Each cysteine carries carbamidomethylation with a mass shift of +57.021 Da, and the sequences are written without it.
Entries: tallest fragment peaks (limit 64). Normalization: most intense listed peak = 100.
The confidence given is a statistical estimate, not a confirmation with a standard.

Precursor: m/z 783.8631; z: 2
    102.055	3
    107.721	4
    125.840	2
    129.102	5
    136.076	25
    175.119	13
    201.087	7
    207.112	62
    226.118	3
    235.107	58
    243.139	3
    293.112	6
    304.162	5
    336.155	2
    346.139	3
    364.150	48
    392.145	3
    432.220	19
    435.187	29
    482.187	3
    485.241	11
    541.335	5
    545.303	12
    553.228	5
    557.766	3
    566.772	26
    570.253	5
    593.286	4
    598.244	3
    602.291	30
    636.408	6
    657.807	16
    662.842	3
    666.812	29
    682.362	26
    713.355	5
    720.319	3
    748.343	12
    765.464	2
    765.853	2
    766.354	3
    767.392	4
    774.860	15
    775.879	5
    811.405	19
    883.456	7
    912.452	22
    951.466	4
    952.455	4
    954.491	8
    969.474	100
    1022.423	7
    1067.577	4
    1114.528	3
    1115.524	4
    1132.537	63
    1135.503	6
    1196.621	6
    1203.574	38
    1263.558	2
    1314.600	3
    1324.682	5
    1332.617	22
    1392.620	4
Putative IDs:
  AYEAYGTEHIQER [99%]
Formula: C68H99N19O24 | Calculated mass: 1565.7110 Da | Precursor mass error: +0.4 ppm | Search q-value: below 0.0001 | Precursor neutral mass: 1565.712 Da | Stretches of unproven order: none
Peaks accounted for: 102.06 imm(E), 136.08 imm(Y), 175.12 y(1), 201.09 int. EA, 207.11 a(2), 235.11 b(2), 293.11 int. YE, 304.16 y(2), 336.16 a(3), 346.14 b(3)-H2O, 364.15 b(3), 432.22 y(3), 435.19 b(4), 485.24 y(8)++, 545.30 y(4), 557.77 y(9)-H2O++, 566.77 y(9)++, 570.25 a(5), 593.29 y(10)-H2O++, 598.24 b(5), 602.29 y(10)++, 657.81 y(11)-H2O++, 666.81 y(11)++, 682.36 y(5), 748.34 y(12)++, 774.86 prec-H2O++, 811.41 y(6), 912.45 y(7), 951.47 y(8)-H2O, 952.46 y(8)-NH3, 969.47 y(8), 1022.42 b(9), 1114.53 y(9)-H2O, 1115.52 y(9)-H2O M+1, 1132.54 y(9), 1135.50 b(10), 1203.57 y(10), 1263.56 b(11), 1314.60 y(11)-H2O, 1332.62 y(11)

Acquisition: The proteins were cleaved with trypsin. The fragmentation method was HCD, and the measurements were made on Orbitrap Exploris 480.